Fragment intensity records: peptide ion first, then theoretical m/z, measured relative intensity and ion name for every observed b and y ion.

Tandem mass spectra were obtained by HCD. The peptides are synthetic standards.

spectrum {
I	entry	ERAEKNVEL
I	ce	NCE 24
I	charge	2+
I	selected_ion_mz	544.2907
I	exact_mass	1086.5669
    Peak m/z    Intensity          ion
     261.145           11           y2
     360.213            8           y3
     364.688            6         b6++
     414.222           30         b7++
     478.743          100         b8++
     479.769           21         y8++
     486.231           10           b4
     614.326           12           b5
     728.369           11           b6
     827.437           42           b7
}

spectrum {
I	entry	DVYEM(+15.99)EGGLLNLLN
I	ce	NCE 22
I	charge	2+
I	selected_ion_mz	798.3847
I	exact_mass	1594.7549
    Peak m/z    Intensity          ion
     133.061           50           y1
     215.103           15           b2
     246.145          100           y2
     359.229           23           y3
     378.166           16           b3
     473.272           35           y4
     507.209           17           b4
     586.356           21           y5
     654.244           17           b5
     699.440            5           y6
     756.461            4           y7
     783.287           21           b6
     813.483           12           y8
     840.308            8           b7
     897.329           11           b8
     942.525            8           y9
    1010.414           38           b9
    1089.561            8          y10
    1123.498           38          b10
    1218.604            5          y11
    1237.541           47          b11
    1350.625           58          b12
    1463.709            4          b13
}

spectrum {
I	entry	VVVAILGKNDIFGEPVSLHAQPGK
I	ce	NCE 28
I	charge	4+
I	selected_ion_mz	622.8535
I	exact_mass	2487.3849
    Peak m/z    Intensity          ion
     147.113            7           y1
     199.144           65           b2
     204.134            3           y2
     298.213           18           b3
     301.187           43           y3
     319.174            3         y6++
     345.198            3       y10+++
     369.250           16           b4
     419.233            7         y8++
     429.246            3           y4
     456.242           10       y13+++
     482.334           12           b5
     500.283            9           y5
     505.306           13        b10++
     517.293          100        y10++
     581.814            6        y11++
     595.418            8           b6
     610.325           45        y12++
     612.992            2       y17+++
     631.999           36       y18+++
     637.342           14           y6
     663.710            3       b19+++
     669.693           32       y19+++
     683.859           75        y13++
     707.388           32       y20+++
     731.067           37       y21+++
     740.401            7        y14++
     750.426            7           y7
     764.090           63       y22+++
     797.113            9       y23+++
     837.458           16           y8
     854.936            7        y16++
     936.526            5           y9
     947.495           11        y18++
    1004.037            7        y19++
    1009.604           29          b10
    1033.579           28          y10
    1122.688            9          b11
    1219.643            4          y12
}

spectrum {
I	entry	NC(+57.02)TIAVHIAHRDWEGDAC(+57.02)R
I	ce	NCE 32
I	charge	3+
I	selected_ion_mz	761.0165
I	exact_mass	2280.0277
    Peak m/z    Intensity          ion
     175.119           26           y1
     275.081          100           b2
     376.129           18           b3
     406.187           72           y3
     578.235           20           y5
     651.276           12        y10++
     686.794           31        y11++
     743.336           40        y12++
     811.866           84        y13++
     861.400           52        y14++
     893.357           40           y7
     896.918           94        y15++
     953.460           59        y16++
    1003.984           84        y17++
}

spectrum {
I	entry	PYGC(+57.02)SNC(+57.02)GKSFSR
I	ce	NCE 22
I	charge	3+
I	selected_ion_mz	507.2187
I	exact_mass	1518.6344
    Peak m/z    Intensity          ion
     175.119            1           y1
     248.629            1         y4++
     261.123           14           b2
     262.151            1           y2
     312.677            1         y5++
     318.145            2           b3
     341.188            1         y6++
     409.219            1           y3
     421.203            2         y7++
     478.175            1           b4
     496.251            8           y4
     521.740            5         y9++
     556.218            1        b10++
     601.756            6        y10++
     624.346            1           y5
     630.266          100        y11++
     679.250            1           b6
     681.368            2           y6
     711.798           48        y12++
     841.398            1           y7
     896.303            1           b8
    1042.474            1           y9
}

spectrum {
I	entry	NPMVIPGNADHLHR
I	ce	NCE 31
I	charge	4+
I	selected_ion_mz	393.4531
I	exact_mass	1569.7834
    Peak m/z    Intensity          ion
     175.119           80           y1
     188.112            6        y4+++
     212.103           56           b2
     281.664           26         y4++
     312.178           57           y2
     339.506           36        y9+++
     343.143           83           b3
     374.696            8         y6++
     425.262           38           y3
     431.718           27         y7++
     442.212           79           b4
     460.228           60         y8++
     508.755          100         y9++
     562.321           69           y4
     677.348           30           y5
     748.385           19           y6
     862.428            8           y7
     919.449           26           y8
}

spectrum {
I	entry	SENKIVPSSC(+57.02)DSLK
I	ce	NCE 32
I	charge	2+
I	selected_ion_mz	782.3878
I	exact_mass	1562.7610
    Peak m/z    Intensity          ion
     147.113            5           y1
     217.082           12           b2
     260.197            2           y2
     331.125            9           b3
     347.229            6           y3
     459.220           16           b4
     462.256            3           y4
     572.304           32           b5
     617.329            3        y11++
     622.286            4           y5
     671.372           23           b6
     674.350            2        y12++
     709.319            6           y6
     768.425            1           b7
     796.351            5           y7
     893.403          100           y8
     992.472           54           y9
    1105.556           24          y10
    1217.547            1          b11
    1233.651            3          y11
    1304.579            1          b12
    1347.694            1          y12
    1417.663            1          b13
}

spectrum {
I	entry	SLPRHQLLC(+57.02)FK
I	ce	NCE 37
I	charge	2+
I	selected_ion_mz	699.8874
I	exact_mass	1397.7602
    Peak m/z    Intensity          ion
     147.113           59           y1
     201.123           21           b2
     294.181           78           y2
     360.201          100         b6++
     416.743           79         b7++
     454.212           72           y3
     454.277           25           b4
     473.285           26         b8++
     553.300           12         b9++
     567.296           17           y4
     591.336           38           b5
     599.829           24         y9++
     680.380           10           y5
     719.395           49           b6
     832.479           52           b7
     945.563           54           b8
    1105.594           19           b9
    1198.651           31           y9
}

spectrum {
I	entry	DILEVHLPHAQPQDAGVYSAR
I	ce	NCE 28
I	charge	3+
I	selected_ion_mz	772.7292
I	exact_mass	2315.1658
    Peak m/z    Intensity          ion
     175.119           13           y1
     229.118           55           b2
     342.202           30           b3
     471.245           49           b4
     496.251           11           y4
     527.788           20         b9++
     532.262          100        y10++
     563.306           22        b10++
     570.313           11           b5
     627.336           83        b11++
     700.339           18        y13++
     707.372           28           b6
     723.378           34           y7
     739.891           11        b13++
     748.866           70        y14++
     797.405           15        b14++
     805.408           36        y15++
     820.456           33           b7
     838.405           31           y8
     873.937           70        y16++
     923.471           47        y17++
     966.464           14           y9
     987.993           36        y18++
    1044.535           28        y19++
    1054.568            8           b9
    1063.517           96          y10
    1125.605            7          b10
    1191.575            8          y11
    1253.664           22          b11
    1262.612           10          y12
    1496.724           13          y14
}

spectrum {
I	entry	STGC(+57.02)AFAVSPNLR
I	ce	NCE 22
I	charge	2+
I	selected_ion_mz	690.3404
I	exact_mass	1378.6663
    Peak m/z    Intensity          ion
     477.176           14           b5
     499.299           33           y4
     586.331          100           y5
     596.301           11        y11++
     685.399           67           y6
     695.282           24           b7
     756.436           79           y7
     794.350           24           b8
     903.505           69           y8
     974.542           27           y9
    1191.594            8          y11
}

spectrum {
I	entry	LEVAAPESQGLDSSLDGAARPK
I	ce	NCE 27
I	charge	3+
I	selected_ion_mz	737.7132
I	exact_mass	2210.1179
    Peak m/z    Intensity          ion
     147.113            1           y1
     243.134            4           b2
     244.166            2           y2
     342.202            3           b3
     413.239           11           b4
     414.240            2         y8++
     471.304            1           y4
     484.277            9           b5
     599.362            6           y6
     643.839            3        y13++
     707.868            1        y14++
     714.389            2           y7
     751.384            6        y15++
     815.905            3        y16++
     864.432          100        y17++
     899.950           45        y18++
     914.505            1           y9
     985.003            1        y20++
    1001.537            4          y10
    1116.564            2          y11
    1286.670            2          y13
}

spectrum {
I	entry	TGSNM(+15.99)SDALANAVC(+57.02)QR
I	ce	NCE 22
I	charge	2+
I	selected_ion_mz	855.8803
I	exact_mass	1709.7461
    Peak m/z    Intensity          ion
     175.119           13           y1
     303.178           13           y2
     360.151            7           b4
     463.208           95           y3
     507.187           15           b5
     562.277           36           y4
     594.219            6           b6
     633.314           36           y5
     676.308            4        y12++
     709.246           22           b7
     733.330           16        y13++
     747.357           69           y6
     776.846           17        y14++
     780.283           18           b8
     805.357            6        y15++
     818.394          100           y7
     893.367           37           b9
     931.478           43           y8
     964.404           24          b10
    1002.515           32           y9
    1078.447           12          b11
    1117.542           18          y10
    1149.484           15          b12
    1204.574           25          y11
    1248.552           28          b13
    1351.609            8          y12
    1408.583            4          b14
    1536.642            5          b15
}